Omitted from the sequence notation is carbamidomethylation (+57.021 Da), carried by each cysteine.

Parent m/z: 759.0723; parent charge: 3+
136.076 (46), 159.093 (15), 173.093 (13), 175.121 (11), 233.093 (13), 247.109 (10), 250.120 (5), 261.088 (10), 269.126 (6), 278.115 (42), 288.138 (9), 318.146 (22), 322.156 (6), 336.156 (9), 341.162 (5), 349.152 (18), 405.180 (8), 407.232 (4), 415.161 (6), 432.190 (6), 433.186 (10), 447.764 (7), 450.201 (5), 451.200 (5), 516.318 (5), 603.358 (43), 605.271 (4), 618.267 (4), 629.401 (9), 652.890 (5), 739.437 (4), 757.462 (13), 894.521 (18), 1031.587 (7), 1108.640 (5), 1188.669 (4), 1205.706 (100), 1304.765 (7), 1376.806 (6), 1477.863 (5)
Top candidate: YNATWYTAVPTIHQIILDR
P(correct): 0.99
Close rivals: none
Modifications: none; Molecular formula: C106H159N27O29; Calculated mass: 2274.1797 Da; Mass error: +6.7 ppm; Share of listed intensity explained: 83%; Cleavages seen: 10 of 18; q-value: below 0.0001; Residues whose order the peaks leave open: Y1-N2, W5-A8, P10-I12, I16-D18
Fragment assignments:
immonium Y	136.076
immonium W	159.093
internal-AT	173.093
y1	175.121
a2	250.120
b2-NH3	261.088
b2	278.115
internal-TW	288.138
internal-YTA-H2O	318.146
internal-YTA	336.156
b3	349.152
b4-H2O	432.190
internal-TWY-H2O	433.186
y7++	447.764
b4	450.201
internal-TWY	451.200
y4	516.318
y10++	603.358
b5-H2O	618.267
y5	629.401
y11++	652.890
y6	757.462
y7	894.521
y10-NH3	1188.669
y10	1205.706
y11	1304.765

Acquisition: Derived from Arabidopsis thaliana. Sample details: strain: Col-0; genotype: wild type; material: seedlings (cotyledons); treatment: lincomycin; time: 6 days after sowing; extract: soluble protein fraction. Enzyme: trypsin. Source instrument: Q Exactive.